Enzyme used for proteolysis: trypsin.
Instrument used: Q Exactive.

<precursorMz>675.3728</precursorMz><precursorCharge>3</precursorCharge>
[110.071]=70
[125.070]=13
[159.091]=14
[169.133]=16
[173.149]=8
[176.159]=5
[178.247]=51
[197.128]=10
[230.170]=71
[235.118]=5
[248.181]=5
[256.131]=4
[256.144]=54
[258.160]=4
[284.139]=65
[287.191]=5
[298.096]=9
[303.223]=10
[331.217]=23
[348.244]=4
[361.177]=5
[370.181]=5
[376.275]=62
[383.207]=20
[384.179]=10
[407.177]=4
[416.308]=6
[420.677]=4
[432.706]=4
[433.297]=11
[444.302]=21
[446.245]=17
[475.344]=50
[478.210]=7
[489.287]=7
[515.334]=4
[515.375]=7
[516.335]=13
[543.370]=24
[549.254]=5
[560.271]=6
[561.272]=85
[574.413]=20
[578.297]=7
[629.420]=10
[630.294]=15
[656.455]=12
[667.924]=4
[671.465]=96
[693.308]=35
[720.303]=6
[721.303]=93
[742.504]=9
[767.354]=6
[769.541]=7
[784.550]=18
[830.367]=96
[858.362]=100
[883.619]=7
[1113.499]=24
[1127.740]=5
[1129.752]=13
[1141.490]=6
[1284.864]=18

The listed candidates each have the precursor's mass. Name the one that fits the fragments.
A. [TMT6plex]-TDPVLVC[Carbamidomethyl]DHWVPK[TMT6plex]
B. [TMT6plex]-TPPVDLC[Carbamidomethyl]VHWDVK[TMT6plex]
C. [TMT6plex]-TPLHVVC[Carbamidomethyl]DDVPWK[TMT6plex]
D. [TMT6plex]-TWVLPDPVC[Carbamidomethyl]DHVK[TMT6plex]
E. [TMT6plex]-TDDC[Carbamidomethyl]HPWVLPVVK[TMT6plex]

[TMT6plex]-TDDC[Carbamidomethyl]HPWVLPVVK[TMT6plex], candidate E.

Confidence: very high
Fragment annotation:
m/z 376.275: y1+
m/z 475.344: y2+
m/z 574.413: y3+
m/z 671.465: y4+
m/z 784.550: y5+
m/z 883.619: y6+
m/z 331.217: b1+
m/z 446.245: b2+
m/z 561.272: b3+
m/z 721.303: b4+
m/z 858.362: b5+
m/z 478.210: b6++
m/z 1141.490: b7+
m/z 420.677: b5-H2O++
m/z 303.223: a1+
m/z 693.308: a4+
m/z 830.367: a5+
m/z 1113.499: a7+
m/z 169.133: internal-PV-CO
m/z 197.128: internal-PV
m/z 235.118: internal-HP
m/z 256.144: internal-PW-CO
m/z 284.139: internal-PW
m/z 298.096: internal-C[Carbamidomethyl]H
m/z 383.207: internal-PWV
m/z 110.071: H immonium
m/z 159.091: W immonium
m/z 230.170: cleaved tag